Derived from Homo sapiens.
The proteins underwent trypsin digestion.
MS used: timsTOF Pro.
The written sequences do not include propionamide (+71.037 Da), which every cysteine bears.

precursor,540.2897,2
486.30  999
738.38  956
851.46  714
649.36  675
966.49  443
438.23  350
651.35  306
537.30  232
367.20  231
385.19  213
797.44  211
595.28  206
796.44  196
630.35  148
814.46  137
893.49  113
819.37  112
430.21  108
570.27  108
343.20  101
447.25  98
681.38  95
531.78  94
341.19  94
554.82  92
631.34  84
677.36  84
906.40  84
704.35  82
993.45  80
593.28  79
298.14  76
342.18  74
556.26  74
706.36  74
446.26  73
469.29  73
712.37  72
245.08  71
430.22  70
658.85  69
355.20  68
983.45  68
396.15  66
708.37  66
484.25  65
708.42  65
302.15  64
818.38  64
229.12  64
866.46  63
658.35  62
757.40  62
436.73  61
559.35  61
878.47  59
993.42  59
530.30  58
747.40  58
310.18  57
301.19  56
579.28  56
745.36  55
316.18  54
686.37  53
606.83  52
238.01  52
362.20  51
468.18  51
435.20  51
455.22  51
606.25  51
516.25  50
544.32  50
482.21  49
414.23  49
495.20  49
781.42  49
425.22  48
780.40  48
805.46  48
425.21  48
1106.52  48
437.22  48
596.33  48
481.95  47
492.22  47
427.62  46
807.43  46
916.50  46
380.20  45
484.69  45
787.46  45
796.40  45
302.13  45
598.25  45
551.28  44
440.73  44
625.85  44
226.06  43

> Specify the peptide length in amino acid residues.
Residue count: 10.

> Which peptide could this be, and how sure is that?
LDLSNVAGYK
Chance of being right: 99%
Not ruled out: none

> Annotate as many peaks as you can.
mz,ion
738.38,y7
851.46,y8
966.49,y9
438.23,y4
651.35,y6
537.30,y5
367.20,y3
531.78,parent-NH3^2
342.18,internal NVAG
229.12,b2
310.18,y2
414.23,internal LSNV

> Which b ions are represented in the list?
b2.